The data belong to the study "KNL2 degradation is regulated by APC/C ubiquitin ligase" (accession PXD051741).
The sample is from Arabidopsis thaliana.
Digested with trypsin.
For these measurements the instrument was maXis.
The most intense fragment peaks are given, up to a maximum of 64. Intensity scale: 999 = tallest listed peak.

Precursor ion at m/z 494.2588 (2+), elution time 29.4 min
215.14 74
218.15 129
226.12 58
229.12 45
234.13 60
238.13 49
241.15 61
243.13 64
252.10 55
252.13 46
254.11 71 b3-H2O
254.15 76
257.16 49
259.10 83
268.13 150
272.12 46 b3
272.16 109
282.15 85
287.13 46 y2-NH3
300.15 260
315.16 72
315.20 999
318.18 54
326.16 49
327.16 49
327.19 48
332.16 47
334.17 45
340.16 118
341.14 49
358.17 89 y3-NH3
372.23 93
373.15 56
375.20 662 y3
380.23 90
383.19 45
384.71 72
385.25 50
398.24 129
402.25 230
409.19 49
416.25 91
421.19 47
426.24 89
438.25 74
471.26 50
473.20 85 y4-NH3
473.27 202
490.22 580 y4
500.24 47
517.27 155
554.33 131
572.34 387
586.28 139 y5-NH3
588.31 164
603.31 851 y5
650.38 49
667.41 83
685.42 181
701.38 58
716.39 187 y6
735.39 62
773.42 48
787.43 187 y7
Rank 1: EAALLDAER [secure, 99%]
Modifications: none; Precursor mass error: -0.2 ppm; Cleavages seen: 5 of 8; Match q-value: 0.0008
Likely also present: GELLVGTPAK, 2+, precursor 492.79. Ions: 218.15 (y2); 300.15 (b3); 315.20 (y3); 473.27 (y5); 572.34 (y6); 685.42 (y7)